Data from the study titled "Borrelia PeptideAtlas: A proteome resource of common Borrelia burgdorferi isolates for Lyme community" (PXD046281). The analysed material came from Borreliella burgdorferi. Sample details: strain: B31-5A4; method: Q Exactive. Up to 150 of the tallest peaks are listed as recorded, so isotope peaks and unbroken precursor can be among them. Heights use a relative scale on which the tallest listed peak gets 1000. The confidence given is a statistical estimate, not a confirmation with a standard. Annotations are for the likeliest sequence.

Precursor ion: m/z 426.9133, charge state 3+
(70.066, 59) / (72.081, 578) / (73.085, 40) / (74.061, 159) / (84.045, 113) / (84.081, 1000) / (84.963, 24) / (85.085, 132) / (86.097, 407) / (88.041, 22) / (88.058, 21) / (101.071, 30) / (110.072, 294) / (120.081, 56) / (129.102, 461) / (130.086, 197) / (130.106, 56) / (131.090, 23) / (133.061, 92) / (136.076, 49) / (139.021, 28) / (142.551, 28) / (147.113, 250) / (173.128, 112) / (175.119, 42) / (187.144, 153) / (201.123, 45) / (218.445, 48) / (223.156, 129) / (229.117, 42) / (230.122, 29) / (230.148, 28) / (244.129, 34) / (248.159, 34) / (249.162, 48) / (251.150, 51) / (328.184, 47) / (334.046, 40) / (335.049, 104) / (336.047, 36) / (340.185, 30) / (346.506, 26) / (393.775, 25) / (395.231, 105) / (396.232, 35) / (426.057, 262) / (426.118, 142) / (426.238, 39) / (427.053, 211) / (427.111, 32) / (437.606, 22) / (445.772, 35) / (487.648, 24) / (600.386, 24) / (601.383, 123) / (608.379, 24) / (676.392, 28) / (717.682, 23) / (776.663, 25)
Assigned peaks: no ion series assigned
Sequences that fit: no peptide assigned